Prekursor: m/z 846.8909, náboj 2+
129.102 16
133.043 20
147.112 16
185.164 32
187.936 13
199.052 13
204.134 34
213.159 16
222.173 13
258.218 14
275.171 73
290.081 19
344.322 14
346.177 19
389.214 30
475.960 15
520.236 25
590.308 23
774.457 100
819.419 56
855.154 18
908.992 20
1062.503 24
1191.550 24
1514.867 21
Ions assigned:
147.112	y1
204.134	y2
275.171	y3
590.308	y6
819.419	y8
1062.503	y10
1191.550	y11
213.159	b2
129.102	y1-H2O
185.164	a2
290.081	int C(+57.02)E
133.043	imm. C(cam)
Best match: VIC(+57.02)EENETQDSIAGK (0.99)
PTMs: carbamidomethylation on C3
Elemental formula: C68H113N19O29S
Explained intensity: 53%
Precursor neutral mass: 1691.767 Da
Order taken from the database: V1-I2, C3-E4, N6-E7, T8-Q9, D10-I12

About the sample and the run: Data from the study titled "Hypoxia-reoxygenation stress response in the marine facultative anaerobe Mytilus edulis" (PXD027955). Material from Mytilus edulis was analysed. Proteins were cut into peptides with trypsin. The instrument used was Q Exactive.